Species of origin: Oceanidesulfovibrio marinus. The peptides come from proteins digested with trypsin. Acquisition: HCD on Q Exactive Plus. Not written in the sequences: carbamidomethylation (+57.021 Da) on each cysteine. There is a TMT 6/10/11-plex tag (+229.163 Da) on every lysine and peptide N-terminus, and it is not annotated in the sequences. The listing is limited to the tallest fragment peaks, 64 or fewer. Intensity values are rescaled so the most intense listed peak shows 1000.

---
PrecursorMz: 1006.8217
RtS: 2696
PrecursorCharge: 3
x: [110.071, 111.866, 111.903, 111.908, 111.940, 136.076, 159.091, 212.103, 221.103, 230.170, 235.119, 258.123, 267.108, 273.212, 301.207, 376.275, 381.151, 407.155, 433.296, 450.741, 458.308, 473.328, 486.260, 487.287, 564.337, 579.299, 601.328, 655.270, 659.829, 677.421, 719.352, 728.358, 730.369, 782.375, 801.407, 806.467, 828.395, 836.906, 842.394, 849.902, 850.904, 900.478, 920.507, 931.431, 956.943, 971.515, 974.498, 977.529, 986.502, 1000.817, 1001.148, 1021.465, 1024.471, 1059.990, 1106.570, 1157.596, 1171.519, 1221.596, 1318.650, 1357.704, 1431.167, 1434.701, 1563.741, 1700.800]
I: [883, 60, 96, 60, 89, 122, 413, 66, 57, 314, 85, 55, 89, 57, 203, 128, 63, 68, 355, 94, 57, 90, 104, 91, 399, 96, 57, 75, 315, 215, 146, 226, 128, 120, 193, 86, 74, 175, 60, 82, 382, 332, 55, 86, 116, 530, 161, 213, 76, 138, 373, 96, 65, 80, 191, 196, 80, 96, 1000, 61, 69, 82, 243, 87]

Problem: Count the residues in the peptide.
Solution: 22 residues.

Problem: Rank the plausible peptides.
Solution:
- AWNEAVAWYNEHPDEGNEIMGK [secure, 99%]

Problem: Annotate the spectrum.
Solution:
110.07: Imm-H
136.08: Imm-Y
159.09: Imm-W
230.17: whole tag
235.12: int. HP
258.12: int. AW
267.11: int. EH
273.21: a1
301.21: b1
376.28: y1
381.15: int. NEH
407.16: int. YNE
433.30: y2
487.29: b2
564.34: y3
601.33: b3
659.83: y10^2
677.42: y4
719.35: y11-H2O^2
728.36: y11^2
730.37: b4
801.41: b5
806.47: y5
842.39: b12-NH3^2
849.90: y13^2
850.90: b12^2
900.48: b6
920.51: y6
931.43: y14^2
956.94: b14^2
971.52: b7
977.53: y7
1000.82: precursor-H2O^3
1001.15: precursor-NH3^3
1021.47: b15^2
1024.47: y15^2
1059.99: y16^2
1106.57: y8
1157.60: b8
1171.52: b18^2
1221.60: y9
1318.65: y10
1434.70: b10
1563.74: b11
1700.80: b12

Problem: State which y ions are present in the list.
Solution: y1, y2, y3, y4, y5, y6, y7, y8, y9, y10, y11, y13, y14, y15 and y16.

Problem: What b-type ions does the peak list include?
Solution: b1, b2, b3, b4, b5, b6, b7, b8, b10, b11, b12, b14, b15 and b18.

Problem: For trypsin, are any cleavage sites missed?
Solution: Count: 0.

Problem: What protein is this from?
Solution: Aliphatic sulfonate ABC transporter substrate-binding protein (E8L03_00975, A0ABX6NAG7), residues 235 to 256 (not unique: other genes encoding it, 1).